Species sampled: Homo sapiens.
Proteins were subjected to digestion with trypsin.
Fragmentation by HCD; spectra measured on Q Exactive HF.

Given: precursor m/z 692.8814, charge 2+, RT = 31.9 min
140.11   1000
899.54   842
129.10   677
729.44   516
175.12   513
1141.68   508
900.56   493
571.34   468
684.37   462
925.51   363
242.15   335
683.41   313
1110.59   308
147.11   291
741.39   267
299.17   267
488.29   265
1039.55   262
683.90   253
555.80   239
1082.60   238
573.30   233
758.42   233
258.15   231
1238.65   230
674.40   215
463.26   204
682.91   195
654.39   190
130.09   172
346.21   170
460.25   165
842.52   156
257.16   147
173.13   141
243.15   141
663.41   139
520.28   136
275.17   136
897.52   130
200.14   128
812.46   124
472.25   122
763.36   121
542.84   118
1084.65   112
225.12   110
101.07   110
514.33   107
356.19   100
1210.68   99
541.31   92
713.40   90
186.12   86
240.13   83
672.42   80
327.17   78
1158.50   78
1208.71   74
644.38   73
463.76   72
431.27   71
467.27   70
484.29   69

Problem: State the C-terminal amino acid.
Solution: Lysine (K).

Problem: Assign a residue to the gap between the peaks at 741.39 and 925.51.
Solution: The separation is 184.12, consistent with lysine (K) with propionylation at residue mass 184.12.

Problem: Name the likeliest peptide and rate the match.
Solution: SIRDTPAK[Propionyl]NAQK
Confidence: probable, 90%

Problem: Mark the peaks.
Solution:
* 101.07 = imm(Q)
* 129.10 = y(1)-H2O
* 130.09 = y(1)-NH3
* 147.11 = y(1)
* 173.13 = a(2)
* 257.16 = y(2)-H2O
* 258.15 = y(2)-NH3
* 275.17 = y(2)
* 327.17 = b(6)-NH3++
* 346.21 = y(3)
* 460.25 = y(4)
* 463.26 = b(8)++
* 467.27 = int PAK[Propionyl]N
* 472.25 = b(4)
* 520.28 = b(9)++
* 555.80 = b(10)++
* 573.30 = b(5)
* 644.38 = y(5)
* 684.37 = prec-NH3++
* 713.40 = a(7)
* 741.39 = b(7)
* 812.46 = y(7)
* 897.52 = a(8)
* 925.51 = b(8)
* 1039.55 = b(9)
* 1082.60 = a(10)
* 1110.59 = b(10)
* 1238.65 = b(11)

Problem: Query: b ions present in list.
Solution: b4, b5, b7, b8, b9, b10 and b11.

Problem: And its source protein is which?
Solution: Nucleophosmin (NPM1, P06748), residues 195 to 206.

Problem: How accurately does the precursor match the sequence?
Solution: Calculated m/z: 692.8808; error: +0.9 ppm.

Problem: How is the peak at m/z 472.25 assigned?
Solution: At m/z 472.25 the ion is b(4), which denotes the first 4 residues (SIRD), charge 1+.